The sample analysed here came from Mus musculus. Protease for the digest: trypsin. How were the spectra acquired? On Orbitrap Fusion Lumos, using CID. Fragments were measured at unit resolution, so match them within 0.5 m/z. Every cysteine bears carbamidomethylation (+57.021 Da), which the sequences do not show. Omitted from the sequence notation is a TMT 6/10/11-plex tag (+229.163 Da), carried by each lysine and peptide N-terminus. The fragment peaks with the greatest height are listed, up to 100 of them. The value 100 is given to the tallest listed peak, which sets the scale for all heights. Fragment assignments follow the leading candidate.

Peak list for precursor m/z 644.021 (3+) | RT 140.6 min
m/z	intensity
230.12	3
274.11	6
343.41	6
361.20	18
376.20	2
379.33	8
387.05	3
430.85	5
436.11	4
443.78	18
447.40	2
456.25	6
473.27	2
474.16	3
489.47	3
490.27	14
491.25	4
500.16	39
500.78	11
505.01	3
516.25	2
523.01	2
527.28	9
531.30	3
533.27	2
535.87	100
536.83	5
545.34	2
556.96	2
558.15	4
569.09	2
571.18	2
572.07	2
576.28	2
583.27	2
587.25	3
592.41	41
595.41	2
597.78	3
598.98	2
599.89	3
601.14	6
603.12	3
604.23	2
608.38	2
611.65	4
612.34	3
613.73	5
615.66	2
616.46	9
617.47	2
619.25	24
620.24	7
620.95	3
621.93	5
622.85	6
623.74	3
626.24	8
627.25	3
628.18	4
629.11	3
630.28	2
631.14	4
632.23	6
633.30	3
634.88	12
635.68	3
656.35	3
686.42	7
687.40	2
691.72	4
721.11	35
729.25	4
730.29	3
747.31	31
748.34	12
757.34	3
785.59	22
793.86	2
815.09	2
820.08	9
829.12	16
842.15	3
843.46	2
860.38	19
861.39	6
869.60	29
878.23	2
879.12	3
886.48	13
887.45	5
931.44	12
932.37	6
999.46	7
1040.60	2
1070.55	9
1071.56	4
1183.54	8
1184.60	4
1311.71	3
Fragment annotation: 274.11: y2; 361.20: y3; 490.27: y4; 619.25: y5; 747.31: y6; 860.38: y7; 931.44: y8; 587.25: y10^2+; 622.85: y11^2+; 686.42: b5; 757.34: b6; 886.48: b7; 443.78: b7^2+; 999.46: b8; 500.16: b8^2+; 1070.55: b9; 535.87: b9^2+; 1183.54: b10; 592.41: b10^2+; 1311.71: b11; 656.35: b11^2+; 721.11: b12^2+; 829.12: b14^2+; 820.08: b14-H2O^2+; 869.60: b15-H2O^2+; 527.28: b9-H2O^2+ or b9-NH3^2+; 785.59: b13^2+ or y15-H2O^2+; 620.24: y5 isotope; 687.40: b5 isotope; 748.34: y6 isotope; 861.39: y7 isotope; 887.45: b7 isotope; 932.37: y8 isotope; 1071.56: b9 isotope; 1184.60: b10 isotope
Sequence: LSGAQAELALQEESVR 99%
PTMs: only the fixed ones
Bond coverage: 10 of 15
Source protein: Rootletin (Crocc, Q8CJ40)
Position in protein: 1567-1582
Taxon: Mus musculus